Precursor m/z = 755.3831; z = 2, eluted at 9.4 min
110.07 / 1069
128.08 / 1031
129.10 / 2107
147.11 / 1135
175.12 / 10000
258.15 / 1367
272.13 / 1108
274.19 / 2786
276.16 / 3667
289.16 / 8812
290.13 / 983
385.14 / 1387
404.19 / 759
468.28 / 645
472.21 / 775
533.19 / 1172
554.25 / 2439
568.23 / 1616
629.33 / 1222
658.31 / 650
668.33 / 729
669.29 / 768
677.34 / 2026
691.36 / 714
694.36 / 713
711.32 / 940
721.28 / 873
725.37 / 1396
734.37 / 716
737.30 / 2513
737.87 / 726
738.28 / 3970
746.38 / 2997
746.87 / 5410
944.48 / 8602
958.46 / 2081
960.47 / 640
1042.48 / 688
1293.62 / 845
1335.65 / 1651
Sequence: EREQQIEEHRR (prob. 0.60)
Assigned peaks:
m/z 175.12: y1
m/z 468.28: y3
m/z 1042.48: b8
m/z 1335.65: b10
m/z 668.33: b10²⁺
m/z 746.38: prec-H2O²⁺
m/z 746.87: prec-NH3²⁺
m/z 110.07: immonium H

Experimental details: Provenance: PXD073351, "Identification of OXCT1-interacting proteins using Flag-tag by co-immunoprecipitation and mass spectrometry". The sample analysed here came from Homo sapiens. Experimental condition: strain: Huh7; material: cells; extract: Flag immunoprecipitate, in-gel trypsin digest. Cleaved with trypsin. Spectra were acquired by HCD fragmentation; the instrument was Q Exactive HF-X.